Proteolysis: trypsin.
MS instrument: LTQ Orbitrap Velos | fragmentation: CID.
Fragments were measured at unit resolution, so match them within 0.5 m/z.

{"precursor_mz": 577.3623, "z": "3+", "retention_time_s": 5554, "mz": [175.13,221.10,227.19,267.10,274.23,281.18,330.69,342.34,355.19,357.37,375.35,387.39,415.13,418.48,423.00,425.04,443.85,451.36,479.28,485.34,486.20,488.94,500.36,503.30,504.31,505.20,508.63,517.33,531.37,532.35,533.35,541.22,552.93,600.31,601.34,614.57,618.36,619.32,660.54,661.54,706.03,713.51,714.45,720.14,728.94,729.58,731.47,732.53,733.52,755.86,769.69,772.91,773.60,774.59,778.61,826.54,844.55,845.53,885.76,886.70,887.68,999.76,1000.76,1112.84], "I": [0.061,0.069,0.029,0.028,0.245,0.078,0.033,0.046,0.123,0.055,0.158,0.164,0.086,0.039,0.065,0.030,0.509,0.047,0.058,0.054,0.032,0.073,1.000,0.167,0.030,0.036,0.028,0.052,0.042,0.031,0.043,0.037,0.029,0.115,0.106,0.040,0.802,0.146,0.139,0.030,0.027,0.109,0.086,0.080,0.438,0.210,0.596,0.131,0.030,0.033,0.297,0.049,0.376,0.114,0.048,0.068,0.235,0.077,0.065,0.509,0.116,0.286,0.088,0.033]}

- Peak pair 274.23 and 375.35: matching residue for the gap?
  The peaks are 101.12 apart, matching threonine (T) with residue mass 101.05.

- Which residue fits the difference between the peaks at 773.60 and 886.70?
  gap=113.10; residue=leucine or isoleucine (L/I); residue mass=113.08

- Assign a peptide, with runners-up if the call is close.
  (itraq8)-LLELILLDQTVR 99%

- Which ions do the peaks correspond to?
  b6++ (500.36); y5 (618.36); y6 (731.47); b5++ (443.85); b5 (886.70); b10++ (728.94); b4 (773.60); b11-H2O++ (769.69); b6 (999.76); y2 (274.23); y7 (844.55); y4 (503.30); b4++ (387.39); y3 (375.35); y5 iso1 (619.32); b3 (660.54); y6 iso1 (732.53); b5 iso1 (887.68); y10++ or y5-H2O (600.31); b4 iso1 (774.59); y6-H2O (713.51); b6 iso1 (1000.76); b10-H2O++ (720.14); y7 iso1 (845.53); y7-H2O (826.54); y7++ (423.00); y1 (175.13); y8++ (479.28); y4-H2O (485.34); b11++ (778.61); b2 (531.37); b8++ (614.57); b1 (418.48); b7 (1112.84); b3 iso1 (661.54); y4 iso1 (504.31)